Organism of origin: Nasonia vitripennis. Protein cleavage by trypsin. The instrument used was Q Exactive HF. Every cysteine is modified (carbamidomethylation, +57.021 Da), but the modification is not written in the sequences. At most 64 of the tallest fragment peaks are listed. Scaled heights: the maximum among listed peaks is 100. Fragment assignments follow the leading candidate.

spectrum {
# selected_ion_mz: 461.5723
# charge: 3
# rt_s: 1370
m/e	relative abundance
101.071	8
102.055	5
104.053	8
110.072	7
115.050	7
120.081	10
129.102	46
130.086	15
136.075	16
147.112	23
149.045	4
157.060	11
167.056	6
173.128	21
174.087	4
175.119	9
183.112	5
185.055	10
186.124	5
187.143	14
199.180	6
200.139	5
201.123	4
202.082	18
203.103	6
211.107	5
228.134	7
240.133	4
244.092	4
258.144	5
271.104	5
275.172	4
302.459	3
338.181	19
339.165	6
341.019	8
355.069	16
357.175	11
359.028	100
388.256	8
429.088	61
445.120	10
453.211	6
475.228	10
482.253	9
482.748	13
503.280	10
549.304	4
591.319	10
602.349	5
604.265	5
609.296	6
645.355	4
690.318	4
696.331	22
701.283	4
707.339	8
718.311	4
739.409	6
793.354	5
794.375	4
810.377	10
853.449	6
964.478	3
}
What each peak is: 101.07 (imm. Q) | 110.07 (imm. H) | 129.10 (y1-H2O) | 130.09 (y1-NH3) | 147.11 (y1) | 174.09 (a2) | 185.06 (b2-NH3) | 202.08 (b2) | 258.14 (y2-NH3) | 271.10 (b3-H2O) | 275.17 (y2) | 357.18 (int DLQ) | 388.26 (y3) | 482.25 (y8-H2O++) | 482.75 (y8-NH3++) | 503.28 (y4) | 591.32 (y10++) | 602.35 (y5) | 739.41 (y6) | 853.45 (y7) | 964.48 (y8-NH3)
Candidates, best first:
1. SNSIQNHVDLQK [99%]
Modified residues: none; Monoisotopic mass: 1381.6950 Da; From protein: Hydroxymethylglutaryl-CoA synthase (100116401, A0A7M7HBR4); Protein's organism: Nasonia vitripennis; Neutral mass: 1381.695 Da; Residues the ladder does not order: S1-N2, S3-Q5
Likely also present: LNSGVDYR/2 at m/z 462.23, with 175.12 (y1) | 228.13 (b2) | 338.18 (y2) | 453.21 (y3) | 609.30 (y5) | 696.33 (y6) | 810.38 (y7)